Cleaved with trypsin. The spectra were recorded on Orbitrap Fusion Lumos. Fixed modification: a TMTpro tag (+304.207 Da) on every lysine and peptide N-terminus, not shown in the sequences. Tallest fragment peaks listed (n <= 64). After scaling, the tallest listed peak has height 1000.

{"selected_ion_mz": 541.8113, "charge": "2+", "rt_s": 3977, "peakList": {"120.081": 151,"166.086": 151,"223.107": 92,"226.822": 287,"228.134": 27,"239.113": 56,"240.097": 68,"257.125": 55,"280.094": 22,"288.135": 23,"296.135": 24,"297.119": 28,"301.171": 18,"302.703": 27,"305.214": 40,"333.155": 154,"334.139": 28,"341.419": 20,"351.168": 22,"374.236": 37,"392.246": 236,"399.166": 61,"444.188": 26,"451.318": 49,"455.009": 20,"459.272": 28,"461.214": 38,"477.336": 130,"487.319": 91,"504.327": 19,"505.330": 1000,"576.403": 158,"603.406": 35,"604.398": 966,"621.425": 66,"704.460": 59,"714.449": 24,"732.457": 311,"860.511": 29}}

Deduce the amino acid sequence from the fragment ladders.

The precursor has m/z 541.8113 and charge 2+, which gives a neutral mass of 1081.608 Da.

y series, read from the C-terminus, starting from water plus a proton (19.018):
y1 166.086: +147.068 = F
y2 223.107: +57.021 = G
y3 351.168: +128.061 = Q
Difference between MH+ and the last y ion: 731.45 = a gap (residues unknown)

b series, read from the N-terminus, beginning at a proton (1.007):
b1 392.246: +391.239 = S with the terminal +304.21
b2 505.330: +113.084 = L/I
b3 604.398: +99.068 = V
b4 732.457: +128.059 = Q
b5 860.511: +128.054 = Q
Interval from the last b ion to the full peptide (MH+ less H2O): 204.09 = a gap that could be F + G

The peptide comes out as SLVQQGF, calculated mass 1081.609 Da. Telling L from I takes more than these masses.

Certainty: 99%
Interpreted peaks: imm F = 120.08; y_1 = 166.09; y_2 = 223.11; internal VQ = 228.13; internal QQ = 257.13; whole tag = 305.21; y_3-H2O = 333.16; y_3-NH3 = 334.14; y_3 = 351.17; b_1 = 392.25; y_4-H2O = 461.21; a_2 = 477.34; b_2-H2O = 487.32; b_2 = 505.33; a_3 = 576.40; b_3 = 604.40; a_4 = 704.46; b_4-H2O = 714.45; b_4 = 732.46; b_5 = 860.51